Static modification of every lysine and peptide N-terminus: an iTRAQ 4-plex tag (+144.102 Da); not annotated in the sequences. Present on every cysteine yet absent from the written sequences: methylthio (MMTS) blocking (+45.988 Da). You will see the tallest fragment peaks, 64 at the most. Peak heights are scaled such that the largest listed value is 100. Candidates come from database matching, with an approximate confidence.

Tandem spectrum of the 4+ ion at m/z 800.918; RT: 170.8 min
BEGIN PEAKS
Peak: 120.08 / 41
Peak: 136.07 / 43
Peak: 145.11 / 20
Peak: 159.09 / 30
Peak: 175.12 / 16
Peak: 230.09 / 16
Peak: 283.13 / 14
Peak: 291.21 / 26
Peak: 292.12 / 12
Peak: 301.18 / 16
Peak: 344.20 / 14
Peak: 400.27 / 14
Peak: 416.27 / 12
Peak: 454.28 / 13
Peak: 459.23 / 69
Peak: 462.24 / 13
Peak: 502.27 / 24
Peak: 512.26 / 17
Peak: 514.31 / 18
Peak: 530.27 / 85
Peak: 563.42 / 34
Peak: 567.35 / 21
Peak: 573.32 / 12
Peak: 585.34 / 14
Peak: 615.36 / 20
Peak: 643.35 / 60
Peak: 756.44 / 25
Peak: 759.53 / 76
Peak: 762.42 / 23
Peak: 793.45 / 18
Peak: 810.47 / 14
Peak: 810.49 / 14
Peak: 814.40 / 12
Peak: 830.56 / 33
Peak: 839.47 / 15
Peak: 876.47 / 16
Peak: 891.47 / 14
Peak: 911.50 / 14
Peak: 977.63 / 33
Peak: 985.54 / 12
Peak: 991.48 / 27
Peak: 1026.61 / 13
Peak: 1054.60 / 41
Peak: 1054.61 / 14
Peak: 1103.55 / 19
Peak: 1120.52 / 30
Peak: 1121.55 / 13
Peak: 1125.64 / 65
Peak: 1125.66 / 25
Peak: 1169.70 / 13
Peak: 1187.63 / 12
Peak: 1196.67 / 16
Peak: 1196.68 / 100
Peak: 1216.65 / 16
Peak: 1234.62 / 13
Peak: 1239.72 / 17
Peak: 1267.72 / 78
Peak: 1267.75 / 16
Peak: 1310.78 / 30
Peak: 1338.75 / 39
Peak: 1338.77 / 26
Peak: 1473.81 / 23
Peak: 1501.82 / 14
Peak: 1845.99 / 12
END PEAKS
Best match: AGADAIITQYFFNPDAYLQLRDELRR
Est. probability: 0.90
Calculated mass: 3199.6536 Da
Intensity explained: 27%
Backbone bonds with an ion: 7 of 25
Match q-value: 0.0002
Protein match: Methylenetetrahydrofolate reductase (metF, A0A2W1KJ38)
Protein's organism: Acidithiobacillus ferrooxidans
Precursor neutral mass: 3199.643 Da
Stretches of unproven order: A1-A3, T8-Q9, Y10-R25
Fragment annotation: y1 = 175.12; b3 = 344.20; b4 = 459.23; b5 = 530.27; b6 = 643.35; b7 = 756.44; b9 = 985.54; b5-H2O = 512.26; b8-H2O = 839.47; a5 = 502.27; F immonium = 120.08; Y immonium = 136.07; whole tag = 145.11

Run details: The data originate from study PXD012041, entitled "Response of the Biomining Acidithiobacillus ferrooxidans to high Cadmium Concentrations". The biological source of the sample is Acidithiobacillus ferrooxidans ATCC 53993. The study asks how the biomining acidophile Acidithiobacillus ferrooxidans ATCC 53993 copes with high cadmium concentrations. Cells grown without cadmium, cells adapted to 100 mM CdSO4 and cells given a 60 min shock in 75 mM CdSO4 were compared by iTRAQ 4-plex quantitative proteomics. The three labelled samples were pooled into one mix, which was injected three times as technical replicates. Recorded for this sample: strain: ATCC 53993; material: cells; itraq mix: control (114), adapted to 100 mM CdSO4 (115), 60 min shock in 75 mM CdSO4 (116). The enzyme used for digestion was trypsin. Which instrument? TripleTOF 5600.